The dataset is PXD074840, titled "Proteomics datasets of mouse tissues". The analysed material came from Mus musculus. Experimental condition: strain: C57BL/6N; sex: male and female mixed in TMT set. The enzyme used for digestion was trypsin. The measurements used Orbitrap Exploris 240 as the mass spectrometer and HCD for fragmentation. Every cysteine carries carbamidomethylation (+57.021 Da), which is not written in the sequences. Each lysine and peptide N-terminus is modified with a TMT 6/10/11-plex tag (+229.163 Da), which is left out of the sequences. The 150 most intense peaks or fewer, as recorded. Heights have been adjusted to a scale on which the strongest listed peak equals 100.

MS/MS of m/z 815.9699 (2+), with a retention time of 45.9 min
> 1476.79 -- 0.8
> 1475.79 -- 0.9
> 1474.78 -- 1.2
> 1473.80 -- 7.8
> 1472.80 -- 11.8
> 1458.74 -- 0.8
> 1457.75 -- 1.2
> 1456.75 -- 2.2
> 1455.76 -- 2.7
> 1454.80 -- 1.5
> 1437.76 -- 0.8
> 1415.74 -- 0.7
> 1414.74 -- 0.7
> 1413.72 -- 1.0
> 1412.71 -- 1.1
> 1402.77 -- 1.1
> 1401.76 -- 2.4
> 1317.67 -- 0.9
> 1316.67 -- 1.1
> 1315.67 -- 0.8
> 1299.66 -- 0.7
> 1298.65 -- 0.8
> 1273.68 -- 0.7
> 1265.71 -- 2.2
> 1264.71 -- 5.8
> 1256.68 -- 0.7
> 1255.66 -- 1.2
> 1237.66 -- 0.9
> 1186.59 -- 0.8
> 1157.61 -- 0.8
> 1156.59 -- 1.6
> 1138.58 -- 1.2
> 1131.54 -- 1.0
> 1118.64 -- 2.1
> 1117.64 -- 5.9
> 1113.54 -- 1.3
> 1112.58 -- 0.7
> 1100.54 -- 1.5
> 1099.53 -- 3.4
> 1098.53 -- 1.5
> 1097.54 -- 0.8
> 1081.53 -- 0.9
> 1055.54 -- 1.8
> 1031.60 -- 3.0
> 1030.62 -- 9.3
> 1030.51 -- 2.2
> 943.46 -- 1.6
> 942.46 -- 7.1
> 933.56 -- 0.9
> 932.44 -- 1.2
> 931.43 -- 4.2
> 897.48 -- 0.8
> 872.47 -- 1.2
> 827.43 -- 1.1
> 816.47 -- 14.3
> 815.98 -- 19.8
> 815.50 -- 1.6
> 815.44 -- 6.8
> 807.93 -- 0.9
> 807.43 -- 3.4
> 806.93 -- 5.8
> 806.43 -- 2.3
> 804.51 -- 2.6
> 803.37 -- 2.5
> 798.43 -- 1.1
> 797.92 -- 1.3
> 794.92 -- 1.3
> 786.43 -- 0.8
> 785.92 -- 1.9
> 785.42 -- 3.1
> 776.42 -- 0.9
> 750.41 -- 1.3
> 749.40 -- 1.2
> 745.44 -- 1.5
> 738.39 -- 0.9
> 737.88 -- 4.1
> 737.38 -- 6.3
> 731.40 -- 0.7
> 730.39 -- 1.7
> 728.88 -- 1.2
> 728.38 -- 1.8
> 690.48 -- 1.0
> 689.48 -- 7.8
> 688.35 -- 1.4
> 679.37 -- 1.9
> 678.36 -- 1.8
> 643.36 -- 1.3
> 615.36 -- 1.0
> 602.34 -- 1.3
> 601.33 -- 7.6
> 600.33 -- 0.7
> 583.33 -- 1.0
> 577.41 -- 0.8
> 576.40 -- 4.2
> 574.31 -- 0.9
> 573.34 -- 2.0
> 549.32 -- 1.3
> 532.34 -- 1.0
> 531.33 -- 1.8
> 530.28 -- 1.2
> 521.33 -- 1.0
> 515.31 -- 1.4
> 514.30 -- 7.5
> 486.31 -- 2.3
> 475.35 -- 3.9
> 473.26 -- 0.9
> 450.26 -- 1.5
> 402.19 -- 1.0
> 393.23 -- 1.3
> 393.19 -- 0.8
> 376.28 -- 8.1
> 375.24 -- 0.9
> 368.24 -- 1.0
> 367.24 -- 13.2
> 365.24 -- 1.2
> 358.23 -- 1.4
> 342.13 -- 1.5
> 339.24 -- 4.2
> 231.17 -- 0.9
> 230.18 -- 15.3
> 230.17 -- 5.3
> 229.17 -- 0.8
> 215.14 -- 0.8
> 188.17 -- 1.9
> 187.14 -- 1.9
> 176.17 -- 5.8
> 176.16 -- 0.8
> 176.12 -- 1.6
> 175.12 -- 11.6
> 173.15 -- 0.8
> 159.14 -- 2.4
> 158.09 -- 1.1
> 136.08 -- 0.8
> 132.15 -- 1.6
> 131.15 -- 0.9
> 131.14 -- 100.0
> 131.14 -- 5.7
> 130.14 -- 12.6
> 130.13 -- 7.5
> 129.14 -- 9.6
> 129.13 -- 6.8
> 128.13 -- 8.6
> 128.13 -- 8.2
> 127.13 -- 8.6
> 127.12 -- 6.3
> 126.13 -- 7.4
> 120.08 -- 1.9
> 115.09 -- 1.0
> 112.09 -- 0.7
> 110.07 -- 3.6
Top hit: HFSPEDLTVK
ID confidence: very likely
Calculated mass: 1629.9132 Da | Mass error: +7.4 ppm | Share of listed intensity explained: 64% | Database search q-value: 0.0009 | From protein: Alpha-crystallin A chain (Cryaa, P24622) | Residues: 102-111 | Protein's organism: Mus musculus | Measured neutral mass: 1629.925 Da | Residues whose order the peaks leave open: none
Annotated peaks: 110.07 [immonium H]; 120.08 [immonium F]; 126.13 [tag reporter]; 127.12 [tag reporter]; 127.13 [tag reporter]; 128.13 [tag reporter]; 128.13 [tag reporter]; 129.13 [tag reporter]; 129.14 [tag reporter]; 130.13 [tag reporter]; 130.14 [tag reporter]; 131.14 [tag reporter]; 131.14 [tag reporter]; 132.15 [tag reporter isotope]; 187.14 [int(LT-CO)]; 215.14 [int(LT)]; 230.17 [tag ion]; 231.17 [tag ion isotope]; 339.24 [a1]; 342.13 [int(PED)]; 367.24 [b1]; 368.24 [b1 isotope]; 376.28 [y1]; 475.35 [y2]; 486.31 [a2]; 514.30 [b2]; 515.31 [b2 isotope]; 573.34 [a3]; 576.40 [y3]; 577.41 [y3 isotope]; 583.33 [b3-H2O]; 601.33 [b3]; 602.34 [b3 isotope]; 689.48 [y4]; 690.48 [y4 isotope]; 804.51 [y5]; 815.98 [prec^2+]; 816.47 [prec^2+ isotope]; 827.43 [b5]; 933.56 [y6]; 942.46 [b6]; 943.46 [b6 isotope]; 1030.62 [y7]; 1055.54 [b7]; 1117.64 [y8]; 1118.64 [y8 isotope]; 1138.58 [b8-H2O]; 1156.59 [b8]; 1237.66 [b9-H2O]; 1255.66 [b9]; 1264.71 [y9]; 1265.71 [y9 isotope]